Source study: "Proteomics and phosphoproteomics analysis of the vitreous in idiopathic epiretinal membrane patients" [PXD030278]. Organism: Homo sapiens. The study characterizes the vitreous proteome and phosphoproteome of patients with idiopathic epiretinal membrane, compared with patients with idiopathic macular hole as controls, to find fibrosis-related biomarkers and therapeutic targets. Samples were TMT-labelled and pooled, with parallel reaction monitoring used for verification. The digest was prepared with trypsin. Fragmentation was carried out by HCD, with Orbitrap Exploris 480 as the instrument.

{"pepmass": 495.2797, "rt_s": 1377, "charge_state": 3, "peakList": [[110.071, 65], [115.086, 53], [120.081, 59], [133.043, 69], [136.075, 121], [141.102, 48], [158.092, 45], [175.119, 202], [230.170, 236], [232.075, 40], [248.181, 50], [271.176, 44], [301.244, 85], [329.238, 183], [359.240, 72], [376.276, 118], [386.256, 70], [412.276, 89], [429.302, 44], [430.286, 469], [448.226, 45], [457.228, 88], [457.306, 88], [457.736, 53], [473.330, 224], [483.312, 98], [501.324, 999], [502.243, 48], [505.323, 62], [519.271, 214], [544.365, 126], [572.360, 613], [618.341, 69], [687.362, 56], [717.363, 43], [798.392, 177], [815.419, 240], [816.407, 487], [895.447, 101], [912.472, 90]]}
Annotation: y1+ at 175.119 | y3+ at 359.240 | y4+ at 519.271 | y5+ at 618.341 | y6+ at 687.362 | y7+ at 815.419 | y8+ at 912.472 | b1+ at 329.238 | b2+ at 430.286 | b3+ at 501.324 | b4+ at 572.360 | y1-NH3+ at 158.092 | y2-NH3+ at 271.176 | y4-NH3+ at 502.243 | y7-NH3+ at 798.392 | y8-NH3+ at 895.447 | y8-NH3++ at 448.226 | b2-H2O+ at 412.276 | b3-H2O+ at 483.312 | a1+ at 301.244 | a3+ at 473.330 | a4+ at 544.365 | int C(+57.02)A at 232.075 | immonium C(cam) at 133.043 | intact tag at 230.170
Top hit: (+229.16)-VTAAPQS(-18.01)VC(+57.02)ALR [0.90]
Modifications: a TMT 6/10/11-plex tag on the N-terminus, dehydration on S7 and carbamidomethylation on C9 | Share of listed intensity explained: 76% | Cleavages seen: 10 of 11 | Protein: Alpha-2-macroglobulin (A2M, P01023) | Location: 587-598 | Species: Homo sapiens | Stretches of unproven order: A10-L11